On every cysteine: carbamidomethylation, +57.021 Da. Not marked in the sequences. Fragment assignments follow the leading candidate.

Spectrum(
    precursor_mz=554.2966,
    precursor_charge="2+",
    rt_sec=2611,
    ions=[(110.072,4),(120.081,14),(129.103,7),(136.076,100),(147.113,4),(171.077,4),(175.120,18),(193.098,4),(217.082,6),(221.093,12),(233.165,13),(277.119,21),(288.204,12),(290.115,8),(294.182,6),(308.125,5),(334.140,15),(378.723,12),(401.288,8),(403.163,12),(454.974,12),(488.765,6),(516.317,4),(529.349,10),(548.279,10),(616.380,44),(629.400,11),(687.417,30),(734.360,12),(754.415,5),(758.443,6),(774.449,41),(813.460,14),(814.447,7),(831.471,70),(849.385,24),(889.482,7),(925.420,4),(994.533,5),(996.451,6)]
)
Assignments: 136.076 = Y immonium, 831.471 = y8, 616.380 = y5, 774.449 = y7, 687.417 = y6, 277.119 = b2, 175.120 = y1, 334.140 = b3, 813.460 = y8-H2O, 378.723 = y7-H2O²⁺, 403.163 = b4-H2O, 221.093 = int(YG), 288.204 = y2, 529.349 = y4, 290.115 = int(YGS-H2O), 401.288 = y3, 814.447 = y8-NH3, 488.765 = y9-H2O²⁺, 994.533 = y9, 308.125 = int(YGS), 193.098 = int(YG-CO)
Putative peptide: (ac)-AYGSASQLLR
Confidence: confident
Other candidates: none
PTMs: acetylation on the N-terminus
Elemental formula: C48H78N14O16
Calculated monoisotopic mass: 1106.5720 Da
Mass error: +6.0 ppm
Explained intensity: 74%
Bond coverage: 9 of 9
Source protein: STE20-related kinase adapter protein beta (STRADB, Q9C0K7)
Location: 140-149
Species: Homo sapiens
Stretches of unproven order: none

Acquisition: organism=Homo sapiens. Fragmented by HCD.